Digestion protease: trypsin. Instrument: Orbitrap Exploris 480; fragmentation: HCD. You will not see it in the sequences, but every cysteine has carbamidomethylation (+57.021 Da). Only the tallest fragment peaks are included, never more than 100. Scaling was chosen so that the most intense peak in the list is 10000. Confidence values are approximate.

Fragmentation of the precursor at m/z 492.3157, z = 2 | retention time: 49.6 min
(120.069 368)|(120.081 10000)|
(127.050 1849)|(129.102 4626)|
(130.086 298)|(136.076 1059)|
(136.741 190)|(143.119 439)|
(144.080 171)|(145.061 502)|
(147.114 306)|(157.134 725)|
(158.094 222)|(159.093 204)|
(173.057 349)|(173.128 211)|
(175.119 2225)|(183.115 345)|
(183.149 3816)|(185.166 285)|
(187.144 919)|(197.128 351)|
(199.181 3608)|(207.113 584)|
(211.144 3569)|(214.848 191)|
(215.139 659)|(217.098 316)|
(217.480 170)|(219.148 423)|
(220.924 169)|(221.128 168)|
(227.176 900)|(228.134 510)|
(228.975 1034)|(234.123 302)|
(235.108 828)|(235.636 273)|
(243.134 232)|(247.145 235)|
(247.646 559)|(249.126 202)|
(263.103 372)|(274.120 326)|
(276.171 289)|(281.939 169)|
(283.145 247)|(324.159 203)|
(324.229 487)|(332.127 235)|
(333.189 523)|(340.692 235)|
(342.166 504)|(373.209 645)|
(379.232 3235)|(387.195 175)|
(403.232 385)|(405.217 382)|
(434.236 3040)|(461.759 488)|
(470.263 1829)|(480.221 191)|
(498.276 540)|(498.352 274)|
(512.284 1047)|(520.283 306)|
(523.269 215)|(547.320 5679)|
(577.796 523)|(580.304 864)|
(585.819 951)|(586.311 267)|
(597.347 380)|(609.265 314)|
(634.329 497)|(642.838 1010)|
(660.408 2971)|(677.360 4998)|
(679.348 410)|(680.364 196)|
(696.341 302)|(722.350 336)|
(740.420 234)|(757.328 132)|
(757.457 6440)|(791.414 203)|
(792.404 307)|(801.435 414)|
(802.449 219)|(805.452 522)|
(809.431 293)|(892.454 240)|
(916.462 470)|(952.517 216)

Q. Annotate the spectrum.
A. {"y1": 175.119, "y3": 333.189, "y4": 434.236, "y5": 547.320, "y6": 660.408, "y7": 757.457, "y7(2+)": 379.232, "b2": 227.176, "b3": 324.229, "y1-NH3": 158.094, "a2": 199.181, "internal ITGT": 373.209}

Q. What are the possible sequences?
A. LLPLITGTR [very high, 99%]
Further peaks fit a co-eluting peptide: VFAIEDGFVSVHR/3 at m/z 492.59, with b2 247.145, y4 498.276, y5 597.347, y7 801.435, y8 916.462